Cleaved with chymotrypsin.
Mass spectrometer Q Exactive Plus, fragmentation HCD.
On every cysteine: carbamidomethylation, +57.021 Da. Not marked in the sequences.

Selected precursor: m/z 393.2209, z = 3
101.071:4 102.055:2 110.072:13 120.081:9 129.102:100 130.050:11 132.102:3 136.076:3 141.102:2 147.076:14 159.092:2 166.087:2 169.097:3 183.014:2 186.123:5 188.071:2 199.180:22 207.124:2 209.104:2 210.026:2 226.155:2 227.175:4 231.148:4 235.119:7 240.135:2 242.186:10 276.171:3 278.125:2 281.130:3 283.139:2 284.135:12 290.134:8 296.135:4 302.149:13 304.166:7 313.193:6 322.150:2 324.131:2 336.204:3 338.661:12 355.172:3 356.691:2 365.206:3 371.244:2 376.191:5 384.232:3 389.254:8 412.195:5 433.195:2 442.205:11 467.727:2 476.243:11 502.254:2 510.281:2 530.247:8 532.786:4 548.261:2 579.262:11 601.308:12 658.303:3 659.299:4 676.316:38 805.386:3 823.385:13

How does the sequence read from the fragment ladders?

The uncharged mass of the precursor at m/z 393.2209 (3+) is 1176.641 Da.

Reading from the C-terminal end, the y series starts at water plus a proton (19.018):
y1 147.076: +128.058 = Q
y2 284.135: +137.059 = H
y3 355.172: +71.037 = A
y4 442.205: +87.033 = S
y5 579.262: +137.057 = H
y6 676.316: +97.054 = P
y7 823.385: +147.069 = F
How far from the last y ion to MH+? 354.26 = an unresolved gap

Reading, N- to C-terminus: <gap 354.26>FPHSAHQ (unresolved stretches are given as masses).

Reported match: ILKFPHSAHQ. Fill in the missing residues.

354.26: ILK, 354.263 by calculation
Peptide mass: 1176.640 Da (calculated).

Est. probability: 99%
Annotation: {"imm. Q": 101.071, "imm. H": 110.072, "imm. F": 120.081, "y1-NH3": 130.050, "y1": 147.076, "a2": 199.180, "PH-CO internal": 207.124, "AH internal": 209.104, "b2": 227.175, "PH internal": 235.119, "LK internal": 242.186, "KF internal": 276.171, "HSA-H2O internal": 278.125, "y5-H2O++": 281.130, "y2": 284.135, "y5++": 290.134, "HSA internal": 296.135, "PHS internal": 322.150, "y6++": 338.661, "y3": 355.172, "LKF internal": 389.254, "y7++": 412.195, "HSAH internal": 433.195, "y4": 442.205, "y8-NH3++": 467.727, "y8++": 476.243, "KFPH internal": 510.281, "PHSAH internal": 530.247, "y9++": 532.786, "y5": 579.262, "y6-H2O": 658.303, "y6": 676.316, "y7": 823.385}